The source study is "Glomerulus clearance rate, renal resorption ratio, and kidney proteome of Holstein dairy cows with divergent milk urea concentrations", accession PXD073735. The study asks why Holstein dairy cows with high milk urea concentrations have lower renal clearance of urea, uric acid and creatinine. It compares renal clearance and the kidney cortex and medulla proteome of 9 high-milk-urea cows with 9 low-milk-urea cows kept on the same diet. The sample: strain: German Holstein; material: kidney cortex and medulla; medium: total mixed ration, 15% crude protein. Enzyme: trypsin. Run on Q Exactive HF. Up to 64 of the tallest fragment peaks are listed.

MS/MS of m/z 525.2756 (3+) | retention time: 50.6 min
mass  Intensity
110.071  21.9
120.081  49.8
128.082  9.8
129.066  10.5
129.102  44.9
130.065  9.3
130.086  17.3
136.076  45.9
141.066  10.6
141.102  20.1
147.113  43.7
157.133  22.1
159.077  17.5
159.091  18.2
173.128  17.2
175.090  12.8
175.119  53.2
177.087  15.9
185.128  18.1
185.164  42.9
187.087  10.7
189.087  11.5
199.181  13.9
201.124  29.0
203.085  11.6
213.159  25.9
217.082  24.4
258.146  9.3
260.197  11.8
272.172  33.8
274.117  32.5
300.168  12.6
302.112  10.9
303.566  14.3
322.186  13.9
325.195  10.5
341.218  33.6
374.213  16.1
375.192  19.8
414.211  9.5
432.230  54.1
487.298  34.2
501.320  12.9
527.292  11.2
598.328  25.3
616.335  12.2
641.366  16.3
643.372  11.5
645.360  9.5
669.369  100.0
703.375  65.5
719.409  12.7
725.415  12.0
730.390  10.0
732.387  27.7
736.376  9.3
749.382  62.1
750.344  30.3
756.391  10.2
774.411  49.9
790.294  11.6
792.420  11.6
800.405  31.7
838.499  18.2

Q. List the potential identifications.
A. RQELAAMASELQAR
Reliability: 99%
Other contenders: none found

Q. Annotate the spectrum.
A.
| m/z | ion |
|---|---|
| 175.119 | y1 |
| 374.213 | y3 |
| 414.211 | b3 |
| 487.298 | y4 |
| 527.292 | b4 |
| 598.328 | b5 |
| 616.335 | y5 |
| 669.369 | b6 |
| 703.375 | y6 |
| 756.391 | y7-H2O |
| 774.411 | y7 |
| 800.405 | b7 |

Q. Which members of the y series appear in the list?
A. y1, y3, y4, y5, y6 and y7.